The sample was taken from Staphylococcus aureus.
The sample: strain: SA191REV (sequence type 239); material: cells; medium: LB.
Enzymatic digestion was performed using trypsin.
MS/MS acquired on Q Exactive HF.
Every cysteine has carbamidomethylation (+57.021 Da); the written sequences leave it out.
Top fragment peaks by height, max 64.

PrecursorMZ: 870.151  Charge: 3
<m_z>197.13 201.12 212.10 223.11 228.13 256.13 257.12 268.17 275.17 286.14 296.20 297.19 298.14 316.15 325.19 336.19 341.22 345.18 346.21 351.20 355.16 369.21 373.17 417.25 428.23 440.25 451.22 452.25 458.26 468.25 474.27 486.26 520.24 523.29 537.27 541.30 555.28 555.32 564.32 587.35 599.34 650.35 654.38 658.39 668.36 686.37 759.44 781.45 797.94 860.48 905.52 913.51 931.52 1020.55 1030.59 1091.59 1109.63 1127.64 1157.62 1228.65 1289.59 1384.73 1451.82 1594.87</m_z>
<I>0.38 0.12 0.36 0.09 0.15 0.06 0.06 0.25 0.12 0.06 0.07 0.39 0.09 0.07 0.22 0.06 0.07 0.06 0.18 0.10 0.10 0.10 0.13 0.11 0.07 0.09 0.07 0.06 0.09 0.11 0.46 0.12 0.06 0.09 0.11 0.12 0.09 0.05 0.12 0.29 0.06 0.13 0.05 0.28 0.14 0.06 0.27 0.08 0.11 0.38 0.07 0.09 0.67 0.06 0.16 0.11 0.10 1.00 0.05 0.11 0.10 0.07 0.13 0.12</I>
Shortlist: {"GLDSLLSIVQMPGGIPVATTAIGAAGAK": 0.50, "GIDSLLSIVQMPGGIPVATTAIGAAGAK": 0.50}
The sequence fits with Ile and with Leu.
Measured neutral mass: 2607.431 Da
Explained peaks (top candidate):
  275.17 y3
  346.21 y4
  417.25 y5
  474.27 y6
  587.35 y7
  658.39 y8
  759.44 y9
  860.48 y10
  931.52 y11
  1030.59 y12
  1127.64 y13
  564.32 y13^2
  1451.82 y17
  286.14 b3
  373.17 b4
  486.26 b5
  599.34 b6
  686.37 b7
  1157.62 b11
  201.12 y2-NH3
  913.51 y11-H2O
  1109.63 y13-H2O
  555.32 y13-H2O^2
  355.16 b4-H2O
  468.25 b5-H2O
  668.36 b7-H2O
  781.45 b8-H2O
  345.18 a4
  458.26 a5
  197.13 internal-PV
  212.10 internal-PGG
  228.13 internal-VQ
  257.12 internal-GAAG
  268.17 internal-GIP
  298.14 internal-LDS-H2O
  316.15 internal-LDS
  325.19 internal-PGGI
  341.22 internal-IVQ
  369.21 internal-PVAT
  541.30 internal-PVATTA